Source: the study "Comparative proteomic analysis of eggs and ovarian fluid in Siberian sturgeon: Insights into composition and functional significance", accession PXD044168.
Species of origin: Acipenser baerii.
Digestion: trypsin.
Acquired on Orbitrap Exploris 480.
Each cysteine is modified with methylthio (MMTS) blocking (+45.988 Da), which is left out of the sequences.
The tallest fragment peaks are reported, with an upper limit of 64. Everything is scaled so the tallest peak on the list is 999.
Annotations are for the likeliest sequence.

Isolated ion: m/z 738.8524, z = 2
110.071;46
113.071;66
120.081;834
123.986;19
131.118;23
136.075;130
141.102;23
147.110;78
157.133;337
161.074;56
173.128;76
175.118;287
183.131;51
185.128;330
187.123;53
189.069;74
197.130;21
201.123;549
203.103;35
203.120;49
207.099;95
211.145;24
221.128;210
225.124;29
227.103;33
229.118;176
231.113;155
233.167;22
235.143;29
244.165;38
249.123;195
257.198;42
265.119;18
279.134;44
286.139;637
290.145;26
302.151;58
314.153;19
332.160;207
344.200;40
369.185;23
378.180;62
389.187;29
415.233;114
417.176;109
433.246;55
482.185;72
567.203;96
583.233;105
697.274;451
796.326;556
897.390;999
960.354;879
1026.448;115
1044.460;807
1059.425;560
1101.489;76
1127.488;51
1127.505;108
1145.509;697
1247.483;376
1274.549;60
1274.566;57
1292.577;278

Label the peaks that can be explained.
y1 at 175.118, y4 at 482.185, y5 at 583.233, y6 at 697.274, y8 at 897.390, y9 at 1044.460, y10 at 1145.509, y11 at 1292.577, b2 at 185.128, b4 at 433.246, y9-H2O at 1026.448, y10-H2O at 1127.505, y11-H2O at 1274.566, b4-H2O at 415.233, b10-NH3 at 1127.488, a2 at 157.133, internal-TV-CO at 173.128, internal-TV at 201.123, internal-FT-CO at 221.128, internal-FT-H2O at 231.113, internal-FT at 249.123, F immonium at 120.081

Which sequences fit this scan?
ALFTFTVNTCGTR [99%]
Further peaks fit a co-eluting peptide: DIGMVYTEQCDR, charge 2, m/z 738.30; its peaks: b2 at 229.118, b3 at 286.139, y2 at 290.145, y4 at 567.203, y7 at 960.354, y8 at 1059.425, y10 at 1247.483